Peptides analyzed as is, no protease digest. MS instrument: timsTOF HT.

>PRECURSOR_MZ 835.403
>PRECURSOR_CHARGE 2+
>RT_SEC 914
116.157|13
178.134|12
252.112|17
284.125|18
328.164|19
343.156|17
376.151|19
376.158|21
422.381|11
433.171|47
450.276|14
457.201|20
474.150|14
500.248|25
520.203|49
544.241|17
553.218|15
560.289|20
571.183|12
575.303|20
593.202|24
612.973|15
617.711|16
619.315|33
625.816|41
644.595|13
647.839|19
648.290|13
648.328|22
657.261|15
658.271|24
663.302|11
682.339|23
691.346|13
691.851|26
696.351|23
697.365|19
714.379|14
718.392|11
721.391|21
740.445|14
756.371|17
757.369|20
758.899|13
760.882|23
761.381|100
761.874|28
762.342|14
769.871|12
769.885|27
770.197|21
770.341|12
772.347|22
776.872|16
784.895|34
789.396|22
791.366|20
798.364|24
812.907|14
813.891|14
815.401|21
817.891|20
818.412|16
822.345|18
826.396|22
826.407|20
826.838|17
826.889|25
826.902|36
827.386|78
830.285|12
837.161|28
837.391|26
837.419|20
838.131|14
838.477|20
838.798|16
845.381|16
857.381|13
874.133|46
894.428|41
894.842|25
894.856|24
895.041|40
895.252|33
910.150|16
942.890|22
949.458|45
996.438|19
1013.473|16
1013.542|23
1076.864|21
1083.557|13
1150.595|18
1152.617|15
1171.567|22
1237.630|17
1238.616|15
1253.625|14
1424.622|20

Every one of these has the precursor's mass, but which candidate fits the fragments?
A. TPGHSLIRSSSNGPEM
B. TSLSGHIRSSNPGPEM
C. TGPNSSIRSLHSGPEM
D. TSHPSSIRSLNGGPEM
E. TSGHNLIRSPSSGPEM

Final answer: C, TGPNSSIRSLHSGPEM.

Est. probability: 99%
What each peak is: y3 376.151, y4 433.171, y5 520.203, y6 657.261, y7 770.341, y8 857.381, y9 1013.473, y14^2 756.371, b5 457.201, b6 544.241, b10 1013.542, b11 1150.595, b12 1237.630, b12^2 619.315, b13^2 647.839, b14^2 696.351, b15^2 760.882, y9-17 996.438, p-18^2 826.396, p-17^2 826.889, internal GPE 284.125